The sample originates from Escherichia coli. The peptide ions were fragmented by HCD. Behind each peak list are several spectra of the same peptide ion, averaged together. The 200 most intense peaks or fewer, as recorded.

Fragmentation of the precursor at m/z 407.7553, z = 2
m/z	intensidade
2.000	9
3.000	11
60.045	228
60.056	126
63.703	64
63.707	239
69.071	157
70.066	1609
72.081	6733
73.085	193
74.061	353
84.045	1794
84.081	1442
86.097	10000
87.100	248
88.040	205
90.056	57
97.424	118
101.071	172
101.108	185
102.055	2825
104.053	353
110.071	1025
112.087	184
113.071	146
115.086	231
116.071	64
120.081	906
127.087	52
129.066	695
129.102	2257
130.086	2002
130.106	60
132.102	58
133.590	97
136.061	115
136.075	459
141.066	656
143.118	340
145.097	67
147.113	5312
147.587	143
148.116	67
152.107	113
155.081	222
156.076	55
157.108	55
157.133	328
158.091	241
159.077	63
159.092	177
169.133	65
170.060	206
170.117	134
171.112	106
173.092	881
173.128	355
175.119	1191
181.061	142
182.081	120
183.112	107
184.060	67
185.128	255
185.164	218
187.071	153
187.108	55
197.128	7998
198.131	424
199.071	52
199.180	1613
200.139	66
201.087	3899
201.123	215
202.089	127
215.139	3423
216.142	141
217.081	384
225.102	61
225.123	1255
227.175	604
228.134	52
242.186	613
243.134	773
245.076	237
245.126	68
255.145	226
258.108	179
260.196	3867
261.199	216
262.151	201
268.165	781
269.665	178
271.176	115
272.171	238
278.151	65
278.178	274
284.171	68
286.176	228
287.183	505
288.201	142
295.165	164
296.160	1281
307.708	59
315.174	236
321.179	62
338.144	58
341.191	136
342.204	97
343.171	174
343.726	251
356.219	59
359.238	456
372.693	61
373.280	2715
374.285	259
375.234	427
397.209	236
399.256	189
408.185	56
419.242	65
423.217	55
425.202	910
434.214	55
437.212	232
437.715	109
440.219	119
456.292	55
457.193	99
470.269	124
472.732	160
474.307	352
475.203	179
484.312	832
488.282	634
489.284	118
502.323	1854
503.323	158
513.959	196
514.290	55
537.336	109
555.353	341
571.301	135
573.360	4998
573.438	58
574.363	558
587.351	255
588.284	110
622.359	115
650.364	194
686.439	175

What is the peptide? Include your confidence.
QLAELLK
Confidence: almost certain

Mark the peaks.
| m/z | ion |
|---|---|
| 84.045 | imm(E-H2O) |
| 84.081 | imm(K-NH3) |
| 86.097 | imm(L/I) |
| 87.100 | imm(L/I) isotope |
| 101.071 | a1 |
| 101.108 | imm(K) |
| 102.055 | imm(E) |
| 129.102 | y1-H2O |
| 130.086 | y1-NH3 |
| 130.106 | y1-H2O isotope |
| 147.113 | y1 |
| 148.116 | y1 isotope |
| 157.133 | int(LA-CO) |
| 173.092 | int(AE-CO) |
| 185.128 | int(LA) |
| 199.180 | int(LL-CO) |
| 201.087 | int(AE) |
| 202.089 | int(AE) isotope |
| 215.139 | int(EL-CO) |
| 216.142 | int(EL-CO) isotope |
| 225.123 | b2-NH3 |
| 227.175 | int(LL) |
| 242.186 | y2-H2O |
| 243.134 | int(EL) |
| 260.196 | y2 |
| 261.199 | y2 isotope |
| 278.178 | y5-H2O++ |
| 287.183 | y5++ |
| 296.160 | b3-NH3 |
| 343.726 | y6++ |
| 356.219 | int(ELL) |
| 373.280 | y3 |
| 374.285 | y3 isotope |
| 425.202 | b4-NH3 |
| 484.312 | y4-H2O |
| 502.323 | y4 |
| 503.323 | y4 isotope |
| 555.353 | y5-H2O |
| 573.360 | y5 |
| 574.363 | y5 isotope |
| 686.439 | y6 |